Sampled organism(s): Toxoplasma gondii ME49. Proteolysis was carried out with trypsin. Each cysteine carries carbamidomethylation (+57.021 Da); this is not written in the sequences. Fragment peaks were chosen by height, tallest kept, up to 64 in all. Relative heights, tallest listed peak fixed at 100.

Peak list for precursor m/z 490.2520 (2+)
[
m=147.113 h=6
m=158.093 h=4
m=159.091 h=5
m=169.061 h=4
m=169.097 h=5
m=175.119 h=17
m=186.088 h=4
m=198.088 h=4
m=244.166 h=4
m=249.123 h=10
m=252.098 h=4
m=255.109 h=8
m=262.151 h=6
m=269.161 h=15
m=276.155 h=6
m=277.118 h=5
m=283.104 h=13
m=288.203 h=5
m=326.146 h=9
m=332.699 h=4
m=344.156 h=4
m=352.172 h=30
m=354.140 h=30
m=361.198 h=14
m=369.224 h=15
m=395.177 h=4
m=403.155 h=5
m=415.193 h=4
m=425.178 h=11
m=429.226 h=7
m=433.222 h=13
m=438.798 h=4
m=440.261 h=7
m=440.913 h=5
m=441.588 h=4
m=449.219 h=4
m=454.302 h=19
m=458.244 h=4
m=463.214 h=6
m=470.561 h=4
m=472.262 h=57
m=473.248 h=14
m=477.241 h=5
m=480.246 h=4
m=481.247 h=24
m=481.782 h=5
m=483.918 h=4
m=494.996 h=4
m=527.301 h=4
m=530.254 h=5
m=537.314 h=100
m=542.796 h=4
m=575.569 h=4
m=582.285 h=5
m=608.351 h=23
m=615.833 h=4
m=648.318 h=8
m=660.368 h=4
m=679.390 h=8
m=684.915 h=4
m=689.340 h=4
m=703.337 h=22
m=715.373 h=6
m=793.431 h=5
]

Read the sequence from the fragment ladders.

The 2+ precursor at m/z 490.2520 corresponds to a neutral mass of 978.489 Da.

y ladder from the C-terminus, baseline water + proton = 19.018:
y1 175.119: +156.101 = R
y3 369.224: +194.105 = a gap consistent with P + P
y4 440.261: +71.037 = A
y5 537.314: +97.053 = P
y6 608.351: +71.037 = A
y7 679.390: +71.039 = A
y 793.431: +114.041 = a gap consistent with N, or G + G
How far from the last y ion to MH+? 186.07 = possibly W, or A + D, or E + G (order not shown)

From these steps alone: <gap 186.07><gap 114.041>AAPA<gap 194.105>R.

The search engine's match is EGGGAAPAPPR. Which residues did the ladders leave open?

186.07 Da is EG, whose residues add up to 186.064.
114.041 Da is GG, whose residues add up to 114.043.
194.105 Da is PP, whose residues add up to 194.106.
The peptide's calculated mass is 978.488 Da.

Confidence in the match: 99%
Fragment assignments: 158.093 [y1-17], 169.061 [b2-18], 169.097 [int AP], 175.119 [y1], 186.088 [int GGA], 269.161 [y5^2], 283.104 [b4-18], 354.140 [b5-18], 369.224 [y3], 425.178 [b6-18], 440.261 [y4], 481.247 [parent-18^2], 537.314 [y5], 608.351 [y6], 679.390 [y7], 793.431 [y9]